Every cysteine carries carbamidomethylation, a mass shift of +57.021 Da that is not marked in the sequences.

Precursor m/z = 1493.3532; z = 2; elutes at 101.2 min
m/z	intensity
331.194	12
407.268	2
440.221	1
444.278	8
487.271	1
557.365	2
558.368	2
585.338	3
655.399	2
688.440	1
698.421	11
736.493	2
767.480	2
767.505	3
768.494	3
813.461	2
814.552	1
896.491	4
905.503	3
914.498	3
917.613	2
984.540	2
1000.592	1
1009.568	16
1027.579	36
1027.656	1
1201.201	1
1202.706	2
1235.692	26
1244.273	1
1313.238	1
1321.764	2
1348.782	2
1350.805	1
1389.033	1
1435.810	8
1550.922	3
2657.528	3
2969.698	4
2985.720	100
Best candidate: VIMLQLDTLPLTLVSLPENQPLLIPSK [probable, 90%]
Mods: none
Formula: C138H237N31O39S
Calculated monoisotopic mass: 2984.7236 Da
Share of listed intensity explained: 86%
Precursor neutral mass: 2984.692 Da
Order taken from the database: V1-M3, L4-Q5, P10-V14, P17-Q20, P21-L22, P25-K27
Annotated peaks: y(3) = 331.194, y(4) = 444.278, y(5) = 557.365, b(5) = 585.338, b(6) = 698.421, y(7) = 767.505, b(7) = 813.461, b(8)-H2O = 896.491, b(8) = 914.498, b(9)-H2O = 1009.568, b(9) = 1027.579, y(22)²⁺ = 1201.201, y(11) = 1235.692, y(24)-NH3²⁺ = 1313.238, y(24)²⁺ = 1321.764, y(12) = 1348.782, y(13) = 1435.810, b(14) = 1550.922, prec = 2985.720

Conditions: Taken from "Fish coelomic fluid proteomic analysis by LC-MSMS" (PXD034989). Proteolysis was carried out with trypsin. MS used: timsTOF Pro.